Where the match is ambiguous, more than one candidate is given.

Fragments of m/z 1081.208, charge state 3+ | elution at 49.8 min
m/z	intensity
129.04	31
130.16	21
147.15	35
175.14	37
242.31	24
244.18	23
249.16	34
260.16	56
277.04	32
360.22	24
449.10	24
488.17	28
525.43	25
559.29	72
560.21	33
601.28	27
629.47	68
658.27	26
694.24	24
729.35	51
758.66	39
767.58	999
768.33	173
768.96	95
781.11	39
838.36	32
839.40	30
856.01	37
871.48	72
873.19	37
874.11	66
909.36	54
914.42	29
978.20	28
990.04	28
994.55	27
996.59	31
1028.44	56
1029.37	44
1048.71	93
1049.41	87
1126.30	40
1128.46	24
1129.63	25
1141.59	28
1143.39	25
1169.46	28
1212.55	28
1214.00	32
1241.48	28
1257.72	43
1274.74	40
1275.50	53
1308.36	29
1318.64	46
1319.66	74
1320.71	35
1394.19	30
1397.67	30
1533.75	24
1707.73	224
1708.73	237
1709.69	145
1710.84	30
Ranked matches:
* AGQRVNVIASGDGFSANAEGQALNNAAVAQNAR 0.90
Calculated monoisotopic mass: 3240.5984 Da | Bonds covered: 15 of 32 | Neutral mass: 3240.602 Da
Fragment matches:
129.04	31	b2
130.16	21	?
147.15	35	?
175.14	37	y1
242.31	24	?
244.18	23	?
249.16	34	?
260.16	56	?
277.04	32	?
360.22	24	y3
449.10	24	?
488.17	28	y4
525.43	25	?
559.29	72	y5
560.21	33	y5 M+1
601.28	27	?
629.47	68	?
658.27	26	y6
694.24	24	?
729.35	51	y7
758.66	39	?
767.58	999	?
768.33	173	?
768.96	95	?
781.11	39	?
838.36	32	b8
839.40	30	?
856.01	37	?
871.48	72	?
873.19	37	?
874.11	66	?
909.36	54	b9
914.42	29	y9
978.20	28	?
990.04	28	?
994.55	27	?
996.59	31	b10
1028.44	56	y10
1029.37	44	y10 M+1
1048.71	93	?
1049.41	87	?
1126.30	40	?
1128.46	24	?
1129.63	25	?
1141.59	28	y11
1143.39	25	?
1169.46	28	?
1212.55	28	y12
1214.00	32	?
1241.48	28	?
1257.72	43	?
1274.74	40	?
1275.50	53	?
1308.36	29	?
1318.64	46	?
1319.66	74	?
1320.71	35	?
1394.19	30	?
1397.67	30	y14
1533.75	24	?
1707.73	224	?
1708.73	237	?
1709.69	145	?
1710.84	30	?

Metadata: Digestion enzyme: trypsin. Mass spectrometer Orbitrap Fusion, fragmentation HCD. MS2 resolution: low (0.5 m/z tolerance).